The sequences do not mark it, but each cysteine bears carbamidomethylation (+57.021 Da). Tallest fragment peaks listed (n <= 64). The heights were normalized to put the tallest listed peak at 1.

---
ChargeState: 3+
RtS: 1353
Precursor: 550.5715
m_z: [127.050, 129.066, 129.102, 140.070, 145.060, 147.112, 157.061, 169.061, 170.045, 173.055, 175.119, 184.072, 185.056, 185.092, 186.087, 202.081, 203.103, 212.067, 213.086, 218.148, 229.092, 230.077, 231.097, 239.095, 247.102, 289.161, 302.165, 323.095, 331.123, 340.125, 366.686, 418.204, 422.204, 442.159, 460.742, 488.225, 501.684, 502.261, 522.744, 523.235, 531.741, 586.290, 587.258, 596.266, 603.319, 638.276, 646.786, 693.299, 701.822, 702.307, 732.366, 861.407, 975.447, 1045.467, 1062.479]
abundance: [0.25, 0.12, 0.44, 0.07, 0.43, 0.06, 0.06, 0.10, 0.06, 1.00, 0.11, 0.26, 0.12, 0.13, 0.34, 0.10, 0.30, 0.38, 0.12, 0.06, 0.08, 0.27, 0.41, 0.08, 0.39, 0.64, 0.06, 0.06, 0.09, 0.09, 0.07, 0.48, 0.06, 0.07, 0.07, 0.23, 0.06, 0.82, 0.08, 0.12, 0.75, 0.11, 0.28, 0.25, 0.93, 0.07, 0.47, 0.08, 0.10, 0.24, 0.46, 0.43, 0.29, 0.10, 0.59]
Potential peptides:
1. DGGQTESNEEGKENR [0.99]
Elemental formula: C62H100N22O31
Share of listed intensity explained: 76%
Bonds covered: 12 of 14
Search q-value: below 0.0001
Neutral mass: 1648.693 Da
Annotation:
175.119 y1
289.161 y2
418.204 y3
603.319 y5
302.165 y5++
732.366 y6
366.686 y6++
861.407 y7
975.447 y8
488.225 y8++
1062.479 y9
531.741 y9++
596.266 y10++
646.786 y11++
173.055 b2
230.077 b3
586.290 y5-NH3
422.204 y7-H2O++
1045.467 y9-NH3
522.744 y9-H2O++
523.235 y9-NH3++
587.258 y10-H2O++
638.276 y11-NH3++
701.822 y12-H2O++
702.307 y12-NH3++
212.067 b3-H2O
340.125 b4-H2O
442.159 b5-NH3
145.060 a2
202.081 a3
186.087 GQ internal
203.103 TE-CO internal
213.086 TE-H2O internal
231.097 TE internal
331.123 ESN internal

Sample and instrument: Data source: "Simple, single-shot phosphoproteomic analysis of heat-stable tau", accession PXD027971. The study covers Macaca mulatta and Rattus norvegicus. Conditions of this sample: material: dorsolateral prefrontal cortex; time: 19.5 years of age; age group: aged, low tau phosphorylation; extract: heat-stable fraction, TiO2 phosphopeptide enrichment. Proteins were subjected to digestion with trypsin. Recorded on Q Exactive.